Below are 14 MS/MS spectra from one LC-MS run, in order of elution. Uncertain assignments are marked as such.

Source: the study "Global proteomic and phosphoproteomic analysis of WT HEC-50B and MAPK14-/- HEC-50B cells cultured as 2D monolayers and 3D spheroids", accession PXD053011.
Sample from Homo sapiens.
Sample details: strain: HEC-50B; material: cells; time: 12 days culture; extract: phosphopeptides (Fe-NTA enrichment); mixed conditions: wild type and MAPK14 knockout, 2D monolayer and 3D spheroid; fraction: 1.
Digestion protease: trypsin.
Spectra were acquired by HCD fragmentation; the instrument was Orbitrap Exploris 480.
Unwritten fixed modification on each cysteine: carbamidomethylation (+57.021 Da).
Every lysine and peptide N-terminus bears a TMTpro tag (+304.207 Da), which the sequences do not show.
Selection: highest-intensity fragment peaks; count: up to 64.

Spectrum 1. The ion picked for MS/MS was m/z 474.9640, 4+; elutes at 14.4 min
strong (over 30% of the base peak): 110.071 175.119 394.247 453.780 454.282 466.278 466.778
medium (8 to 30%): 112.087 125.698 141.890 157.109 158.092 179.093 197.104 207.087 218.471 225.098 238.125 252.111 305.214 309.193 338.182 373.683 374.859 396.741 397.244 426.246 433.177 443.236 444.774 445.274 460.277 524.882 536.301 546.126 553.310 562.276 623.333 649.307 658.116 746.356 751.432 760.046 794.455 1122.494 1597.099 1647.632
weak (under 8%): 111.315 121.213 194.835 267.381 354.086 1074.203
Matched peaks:
y1 +R	175.119
y2 +Y	338.182
y3++ +H	238.125
y4 +S	562.276
y5 +S	649.307
y6 +P	746.356
y6++	373.683
b3 +SSG	536.301
b4 +S	623.333
y1-H2O	157.109
y1-NH3	158.092
immonium H	110.071
immonium R-NH3	112.087
tag ion	305.214
Call: SSGSHSHS[Phospho]PSSHYR (0.75); or SSGSHS[Phospho]HSPSSHYR (0.25)
Protein match: Protein MTSS 1 (MTSS1, O43312)
Protein positions: 287-300

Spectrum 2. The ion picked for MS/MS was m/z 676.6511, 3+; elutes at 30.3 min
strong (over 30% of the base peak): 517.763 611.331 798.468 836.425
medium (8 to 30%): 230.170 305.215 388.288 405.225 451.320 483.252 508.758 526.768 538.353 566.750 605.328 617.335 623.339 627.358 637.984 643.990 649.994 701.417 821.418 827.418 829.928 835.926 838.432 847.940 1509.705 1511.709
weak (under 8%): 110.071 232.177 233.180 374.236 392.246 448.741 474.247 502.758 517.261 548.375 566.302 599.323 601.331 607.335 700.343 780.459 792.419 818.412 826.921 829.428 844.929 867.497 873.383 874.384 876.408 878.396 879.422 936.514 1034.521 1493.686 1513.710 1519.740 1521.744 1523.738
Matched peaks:
y1 +K	451.320
y2 +S	538.353
y3 +Y	701.417
y4 +P	798.468
b1 +S	392.246
b5++	405.225
b6++ +S	448.741
y4-H2O	780.459
y5-H3PO4	867.497
b5-NH3	792.419
b7-H3PO4++	483.252
b8-H3PO4++	566.750
prec-H3PO4+++	643.990
tag ion	305.215
Call: SSSSRSS[Phospho]S[Phospho]PYSK (0.90); or SSSSRS[Phospho]SS[Phospho]PYSK (0.10)
Formula: C66[13C]14H134N18[15N]4O34P2
Calculated mass: 2026.9259 Da
Protein match: Bcl-2-associated transcription factor 1 (BCLAF1, Q9NYF8)
Protein positions: 141-152
Order not fixed by the main ion series: S2-R5

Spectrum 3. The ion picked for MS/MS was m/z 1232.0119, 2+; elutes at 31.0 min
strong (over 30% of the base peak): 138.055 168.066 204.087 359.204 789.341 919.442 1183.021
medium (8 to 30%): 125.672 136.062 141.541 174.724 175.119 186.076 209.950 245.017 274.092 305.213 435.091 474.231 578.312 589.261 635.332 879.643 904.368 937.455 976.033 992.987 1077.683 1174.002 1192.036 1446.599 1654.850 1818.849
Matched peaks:
y1 +R	175.119
y3 +PS	359.204
y4 +D	474.231
y5 +D	589.261
y7 +AE	789.341
y8 +D	904.368
y14	1446.599
b3 +GSE	578.312
b4 +G	635.332
b7-H3PO4	919.442
prec-H3PO4++	1183.021
tag ion	305.213
Call: GSEGSQS[Phospho]PGSSVDDAEDDPSR (0.50); or GSEGS[Phospho]QSPGSSVDDAEDDPSR (0.15); or GSEGSQSPGSS[Phospho]VDDAEDDPSR (0.10); or GSEGSQSPGS[Phospho]SVDDAEDDPSR (0.10)
Protein match: Zinc finger protein ZFPM1 (ZFPM1, Q8IX07)
Protein positions: 662-682

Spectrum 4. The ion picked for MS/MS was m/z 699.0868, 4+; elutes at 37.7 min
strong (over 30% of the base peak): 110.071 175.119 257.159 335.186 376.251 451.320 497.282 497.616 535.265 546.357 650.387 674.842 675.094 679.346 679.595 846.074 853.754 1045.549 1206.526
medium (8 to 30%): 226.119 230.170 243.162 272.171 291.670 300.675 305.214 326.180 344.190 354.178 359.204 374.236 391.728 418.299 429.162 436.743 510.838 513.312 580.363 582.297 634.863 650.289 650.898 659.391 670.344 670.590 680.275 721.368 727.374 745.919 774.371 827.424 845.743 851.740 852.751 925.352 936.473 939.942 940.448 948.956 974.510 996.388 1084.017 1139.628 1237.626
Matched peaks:
y1 +R	175.119
y4 +CSL	535.265
y5 +D	650.289
y7 +CD	925.352
y8 +A	996.388
y10 +PL	1206.526
b1 +A	376.251
b2 +H	513.312
b2++	257.159
b3++ +S	300.675
b3-H2O++	291.670
b4-H3PO4++	335.186
b5-H3PO4++	391.728
immonium H	110.071
tag ion	305.214
Call: AHSS[Phospho]LGPGRPRSPLACDDCSLR (0.50); or AHSSLGPGRPRS[Phospho]PLACDDCSLR (0.25); or AHS[Phospho]SLGPGRPRSPLACDDCSLR (0.20)
Protein match: Phosphatidylinositol polyphosphate 5-phosphatase type IV (INPP5E, Q9NRR6)
Protein positions: 230-251

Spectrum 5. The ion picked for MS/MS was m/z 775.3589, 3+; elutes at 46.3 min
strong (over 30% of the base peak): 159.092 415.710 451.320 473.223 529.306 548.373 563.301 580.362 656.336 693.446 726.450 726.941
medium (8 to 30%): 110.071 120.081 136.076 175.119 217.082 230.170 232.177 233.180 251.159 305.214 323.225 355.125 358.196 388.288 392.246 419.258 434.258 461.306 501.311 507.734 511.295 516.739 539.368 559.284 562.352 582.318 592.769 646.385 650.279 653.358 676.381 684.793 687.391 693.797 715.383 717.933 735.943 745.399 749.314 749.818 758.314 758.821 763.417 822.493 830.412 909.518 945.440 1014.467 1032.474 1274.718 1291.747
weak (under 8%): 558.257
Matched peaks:
y1 +K	451.320
y2 +E	580.362
y3 +L	693.446
y4 +E	822.493
y5 +S	909.518
b1 +S	392.246
b2 +H	529.306
b3 +W	715.383
b3++	358.196
b4 +D	830.412
b4++	415.710
b5 +D	945.440
b5++	473.223
b6 +S	1032.474
b6++	516.739
y2-H2O	562.352
b2-H2O	511.295
b6-H2O	1014.467
b6-H2O++	507.734
b7-H3PO4++	558.257
a2	501.311
a3	687.391
SE internal	217.082
immonium H	110.071
immonium W	159.092
tag ion	305.214
Call: SHWDDST[Phospho]SDSELEK (0.65); or SHWDDSTS[Phospho]DSELEK (0.20); or SHWDDS[Phospho]TSDSELEK (0.15)
Protein match: Microtubule-associated protein 1A (MAP1A, P78559)
Protein positions: 2099-2112

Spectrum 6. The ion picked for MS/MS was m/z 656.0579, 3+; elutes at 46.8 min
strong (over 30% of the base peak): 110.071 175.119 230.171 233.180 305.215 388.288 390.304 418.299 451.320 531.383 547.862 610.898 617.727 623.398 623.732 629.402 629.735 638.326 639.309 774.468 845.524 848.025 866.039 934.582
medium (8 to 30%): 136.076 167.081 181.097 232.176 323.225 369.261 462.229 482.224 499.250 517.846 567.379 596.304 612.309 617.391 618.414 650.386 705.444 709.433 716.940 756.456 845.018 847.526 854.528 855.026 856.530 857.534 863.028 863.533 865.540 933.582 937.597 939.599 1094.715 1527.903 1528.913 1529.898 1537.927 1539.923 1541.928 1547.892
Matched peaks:
y1 +K	451.320
y4 +PNK	1094.715
y4++	547.862
b1 +I	418.299
b2 +I	531.383
b3 +S	618.414
b4 +S	705.444
b5-H3PO4	774.468
b8-H3PO4++	709.433
a1	390.304
prec-H3PO4+++	623.398
prec-NH3+++	650.386
tag ion	305.215
prec-H3PO4+++ iso1	623.732
Call: IISSS[Phospho]PNKK (0.95)
Formula: C66[13C]21H152N15[15N]6O26P
Calculated mass: 1965.1482 Da
Protein match: Zinc finger protein 507 (ZNF507, Q8TCN5)
Protein positions: 384-392
Order not fixed by the main ion series: P6-K8

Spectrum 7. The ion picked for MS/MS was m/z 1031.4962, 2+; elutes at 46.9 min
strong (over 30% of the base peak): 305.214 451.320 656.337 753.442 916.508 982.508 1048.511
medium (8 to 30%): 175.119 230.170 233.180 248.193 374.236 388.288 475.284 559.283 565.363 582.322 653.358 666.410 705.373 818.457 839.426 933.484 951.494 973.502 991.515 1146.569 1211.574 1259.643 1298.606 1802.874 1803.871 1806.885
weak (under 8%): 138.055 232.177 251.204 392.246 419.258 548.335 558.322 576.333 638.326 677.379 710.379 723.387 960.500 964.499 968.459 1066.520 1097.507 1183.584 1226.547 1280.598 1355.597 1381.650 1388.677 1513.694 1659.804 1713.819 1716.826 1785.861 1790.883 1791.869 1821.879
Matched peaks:
y1 +K	451.320
y2 +N	565.363
y3 +T	666.410
y4 +S	753.442
y5 +Y	916.508
y7 +DD	1146.569
y8 +L	1259.643
y9 +E	1388.677
b1 +S	392.246
y2-NH3	548.335
b2-H3PO4	475.284
b3-H3PO4	576.333
b4-H3PO4	705.373
b5-H3PO4	818.457
b6-H3PO4	933.484
b7-H3PO4	1048.511
b8-H3PO4	1211.574
b9-H3PO4	1298.606
b11-H3PO4	1513.694
prec-H3PO4++	982.508
tag ion	305.214
Call: ST[Phospho]TELDDYSTNK (0.40); or S[Phospho]TTELDDYSTNK (0.35); or STT[Phospho]ELDDYSTNK (0.25)
Protein match: LIM domain only protein 7 (LMO7, Q8WWI1)
Protein positions: 1423-1434

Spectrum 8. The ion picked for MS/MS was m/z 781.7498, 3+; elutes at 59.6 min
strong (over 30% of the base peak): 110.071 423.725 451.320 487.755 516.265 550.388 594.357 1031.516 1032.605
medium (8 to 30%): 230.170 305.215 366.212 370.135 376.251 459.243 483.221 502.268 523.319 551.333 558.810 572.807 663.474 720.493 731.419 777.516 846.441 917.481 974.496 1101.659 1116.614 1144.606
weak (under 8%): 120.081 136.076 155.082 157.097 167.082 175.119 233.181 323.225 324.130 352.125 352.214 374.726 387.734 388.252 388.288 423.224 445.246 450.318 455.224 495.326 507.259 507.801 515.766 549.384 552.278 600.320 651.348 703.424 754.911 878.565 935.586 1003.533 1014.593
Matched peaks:
y1 +K	451.320
y2 +V	550.388
y3 +L	663.474
y4 +G	720.493
y5 +G	777.516
y6 +T	878.565
y7 +G	935.586
y9++ +PS[Phospho]	600.320
b1 +A	376.251
b2 +F	523.319
b3 +A	594.357
b4 +H	731.419
b4++	366.212
b5 +D	846.441
b5++	423.725
b6 +A	917.481
b6++	459.243
b7 +G	974.496
b7++	487.755
b8 +G	1031.516
b8++	516.265
b9 +L	1144.606
b9++	572.807
y9-H3PO4	1101.659
y9-H3PO4++	551.333
b8-H2O++	507.259
a2	495.326
a4	703.424
a8	1003.533
a9	1116.614
AHD internal	324.130
immonium H	110.071
immonium F	120.081
tag ion	305.215
Call: AFAHDAGGLPS[Phospho]GTGGLVK (0.99)
Formula: C89[13C]14H166N23[15N]4O32P
Calculated mass: 2342.2281 Da
Protein match: Rapamycin-insensitive companion of mTOR (RICTOR, Q6R327)
Protein positions: 1460-1477
Order not fixed by the main ion series: P10-S11

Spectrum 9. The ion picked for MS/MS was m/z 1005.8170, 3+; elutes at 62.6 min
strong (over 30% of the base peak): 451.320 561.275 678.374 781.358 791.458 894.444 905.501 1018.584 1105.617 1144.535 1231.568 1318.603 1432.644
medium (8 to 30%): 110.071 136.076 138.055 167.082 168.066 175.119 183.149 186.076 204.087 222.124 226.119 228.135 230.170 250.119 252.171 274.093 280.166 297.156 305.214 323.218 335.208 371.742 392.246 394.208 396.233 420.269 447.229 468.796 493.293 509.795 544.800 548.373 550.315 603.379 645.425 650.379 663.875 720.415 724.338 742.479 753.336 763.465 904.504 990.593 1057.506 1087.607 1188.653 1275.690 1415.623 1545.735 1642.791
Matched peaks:
y1 +R	175.119
y4 +SNA	447.229
y5 +N	561.275
y6 +Y	724.338
y7 +G	781.358
y8 +L	894.444
y9 +Y	1057.506
y10 +S	1144.535
y11 +S	1231.568
y12 +S	1318.603
y13 +N	1432.644
y14 +I	1545.735
y15 +P	1642.791
b1 +S	392.246
b2 +T	493.293
b3 +G	550.315
b4 +Q	678.374
b5 +L	791.458
b6 +N	905.501
b7 +L	1018.584
b8 +S	1105.617
y13-NH3	1415.623
b8-H2O	1087.607
b9-H2O	1188.653
b10-H3PO4	1275.690
a4	650.379
a5	763.465
a7	990.593
LN internal	228.135
immonium Y	136.076
tag ion	305.214
Call: STGQLNLSTS[Phospho]PINSSSYLGYNSNAR (0.90); or STGQLNLST[Phospho]SPINSSSYLGYNSNAR (0.05)
Formula: C118[13C]7H201N34[15N]2O48P
Calculated mass: 3014.4307 Da
Protein match: Protein furry homolog-like (FRYL, O94915)
Protein positions: 1914-1938
Order not fixed by the main ion series: T9-S10, S22-A24

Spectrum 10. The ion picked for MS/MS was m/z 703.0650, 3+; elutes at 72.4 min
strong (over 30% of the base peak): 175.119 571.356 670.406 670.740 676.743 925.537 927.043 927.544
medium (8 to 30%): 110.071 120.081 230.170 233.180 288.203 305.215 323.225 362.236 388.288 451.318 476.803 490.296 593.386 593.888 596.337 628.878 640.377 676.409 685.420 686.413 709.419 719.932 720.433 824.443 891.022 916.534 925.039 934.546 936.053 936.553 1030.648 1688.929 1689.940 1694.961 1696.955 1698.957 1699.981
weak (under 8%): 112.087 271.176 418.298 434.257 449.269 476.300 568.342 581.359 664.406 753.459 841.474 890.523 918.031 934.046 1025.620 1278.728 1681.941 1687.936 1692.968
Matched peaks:
y1 +R	175.119
y2 +L	288.203
y5 +PSV	571.356
b1 +G	362.236
b2 +S	449.269
b3 +F	596.337
b4 +L	709.419
b5 +D	824.443
b6++ +K	628.878
b7++ +I	685.420
y2-NH3	271.176
y6-H3PO4	640.377
y7-H3PO4	753.459
y8-H3PO4++	593.386
b7-H2O++	676.409
b8-H3PO4++	719.932
a3	568.342
prec-H3PO4+++	670.406
immonium R-NH3	112.087
immonium F	120.081
tag ion	305.215
y8-H3PO4++ iso1	593.888
prec-H3PO4+++ iso1	670.740
b8-H3PO4++ iso1	720.433
Call: GSFLDKIS[Phospho]PSVLR (0.99)
Formula: C80[13C]14H158N19[15N]4O28P
Calculated mass: 2106.1735 Da
Protein match: Specifically androgen-regulated gene protein (SARG, Q9BW04)
Protein positions: 512-524
Order not fixed by the main ion series: P9-V11

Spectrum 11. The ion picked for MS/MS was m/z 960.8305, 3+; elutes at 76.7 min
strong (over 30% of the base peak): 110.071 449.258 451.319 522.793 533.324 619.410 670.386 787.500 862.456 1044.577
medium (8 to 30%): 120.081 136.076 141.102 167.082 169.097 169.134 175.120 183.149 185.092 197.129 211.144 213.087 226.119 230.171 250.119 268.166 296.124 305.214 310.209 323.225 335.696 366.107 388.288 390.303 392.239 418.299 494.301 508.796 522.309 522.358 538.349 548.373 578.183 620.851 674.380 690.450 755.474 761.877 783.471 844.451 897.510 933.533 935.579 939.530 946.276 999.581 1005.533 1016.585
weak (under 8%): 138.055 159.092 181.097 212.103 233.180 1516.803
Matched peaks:
y1 +K	451.319
y2 +A	522.358
y3 +P	619.410
y3++	310.209
y4 +A	690.450
y5 +P	787.500
y7 +PD	999.581
b1 +L	418.299
b2 +D	533.324
b3 +H	670.386
b3++	335.696
b4 +I	783.471
b4++	392.239
b5 +N	897.510
b5++	449.258
b6 +F	1044.577
b6++	522.793
b8++ +PV	620.851
b10 +FE	1516.803
a1	390.303
a4	755.474
a6	1016.585
PA-CO internal	141.102
PS-H2O internal	167.082
PA internal	169.097
PV-CO internal	169.134
PS internal	185.092
PV internal	197.129
PD internal	213.087
PST[Phospho] internal	366.107
PST[Phospho]PD internal	578.183
immonium H	110.071
immonium F	120.081
tag ion	305.214
Call: LDHINFPVFEPST[Phospho]PDPAPAK (0.60); or LDHINFPVFEPS[Phospho]TPDPAPAK (0.35)
Protein match: Nonsense-mediated mRNA decay factor SMG8 (SMG8, Q8ND04)
Protein positions: 645-664

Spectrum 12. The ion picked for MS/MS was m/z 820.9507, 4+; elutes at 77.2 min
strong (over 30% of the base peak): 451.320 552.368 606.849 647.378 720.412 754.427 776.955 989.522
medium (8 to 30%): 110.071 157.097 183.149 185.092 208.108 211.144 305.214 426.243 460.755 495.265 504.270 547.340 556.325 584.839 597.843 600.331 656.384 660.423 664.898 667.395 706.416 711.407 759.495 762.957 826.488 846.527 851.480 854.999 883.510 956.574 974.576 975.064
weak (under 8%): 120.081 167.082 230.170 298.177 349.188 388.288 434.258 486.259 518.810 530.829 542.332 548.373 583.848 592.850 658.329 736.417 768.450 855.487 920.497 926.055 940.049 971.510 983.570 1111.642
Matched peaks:
y1 +K	451.320
y2 +T	552.368
y3 +D	667.395
y4 +S	754.427
y5 +P	851.480
y5++	426.243
y9++	658.329
b1 +E	434.258
b2 +L	547.340
b3 +L	660.423
b4 +V	759.495
b5 +S	846.527
b6 +Q	974.576
b7 +H	1111.642
b7++	556.325
b8++ +T	606.849
b9++ +V	656.384
b10++ +Q	720.412
b11++ +L	776.955
b12++ +V	826.488
b13++ +G	854.999
b14++ +G	883.510
b15++ +L	940.049
b16++ +S	983.570
y4-H2O	736.417
y6-H3PO4	920.497
y6-H3PO4++	460.755
y7-H3PO4++	504.270
b6-H2O	956.574
b8-H2O++	597.843
b9-H2O++	647.378
b10-H2O++	711.407
VG internal	157.097
SP-H2O internal	167.082
PL-CO internal	183.149
SP internal	185.092
PL internal	211.144
LSP internal	298.177
immonium H	110.071
tag ion	305.214
Call: ELLVSQHTVQLVGGLSPLSS[Phospho]PSDTK (0.99)
Formula: C129[13C]14H241N32[15N]4O48P
Calculated mass: 3279.7613 Da
Protein match: Apoptotic chromatin condensation inducer in the nucleus (ACIN1, Q9UKV3)
Protein positions: 463-487
Order not fixed by the main ion series: P17-S20

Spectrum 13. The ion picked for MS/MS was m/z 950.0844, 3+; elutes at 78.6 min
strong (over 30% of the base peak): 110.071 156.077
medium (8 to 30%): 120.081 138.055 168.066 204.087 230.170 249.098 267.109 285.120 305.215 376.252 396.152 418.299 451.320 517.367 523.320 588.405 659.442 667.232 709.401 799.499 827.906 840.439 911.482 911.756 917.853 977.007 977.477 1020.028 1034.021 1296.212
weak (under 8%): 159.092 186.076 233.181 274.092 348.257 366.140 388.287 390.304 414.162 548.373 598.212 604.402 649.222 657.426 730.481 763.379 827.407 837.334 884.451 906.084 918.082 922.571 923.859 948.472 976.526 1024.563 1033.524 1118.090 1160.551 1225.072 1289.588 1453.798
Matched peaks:
y1 +H	156.077
y2 +E	285.120
y3 +E	414.162
b1 +A	376.252
b2 +F	523.320
b3 +W	709.401
b4 +M	840.439
b5 +A	911.482
b6 +I	1024.563
b12++	827.407
b14++ +IE	948.472
b16++ +GL	1033.524
b18++ +SS[Phospho]	1160.551
y2-H2O	267.109
y3-H2O	396.152
y5-H3PO4	598.212
a1	348.257
immonium H	110.071
immonium F	120.081
immonium W	159.092
tag ion	305.215
b12++ iso1	827.906
Call: AFWMAIGGDRDEIEGLSS[Phospho]DEEH (0.75); or AFWMAIGGDRDEIEGLS[Phospho]SDEEH (0.25)
Protein match: Alpha- and gamma-adaptin-binding protein p34 (AAGAB, Q6PD74)
Protein positions: 294-315

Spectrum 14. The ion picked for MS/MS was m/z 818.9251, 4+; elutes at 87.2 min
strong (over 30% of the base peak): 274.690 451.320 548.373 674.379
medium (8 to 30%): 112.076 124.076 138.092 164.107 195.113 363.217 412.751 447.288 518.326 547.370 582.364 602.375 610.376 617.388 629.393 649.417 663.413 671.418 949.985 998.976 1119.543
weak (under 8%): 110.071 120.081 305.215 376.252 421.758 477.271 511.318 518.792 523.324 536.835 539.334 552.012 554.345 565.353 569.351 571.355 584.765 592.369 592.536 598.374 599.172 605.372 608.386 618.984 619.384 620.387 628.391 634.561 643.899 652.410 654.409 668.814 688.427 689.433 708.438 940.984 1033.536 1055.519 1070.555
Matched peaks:
y1 +K	451.320
y2 +P	548.373
y2++	274.690
y3 +T	649.417
b1 +A	376.252
b2 +A	447.288
b3 +A	518.326
b16++	998.976
b17++ +L	1055.519
b19++ +AG	1119.543
b5-H3PO4	674.379
b16-H3PO4++	949.985
b19-H3PO4++	1070.555
immonium H	110.071
tag ion	305.215
Call: AAASS[Phospho]PVTTLTQTMHDLAGLGSETPK (0.60); or AAAS[Phospho]SPVTTLTQTMHDLAGLGSETPK (0.20)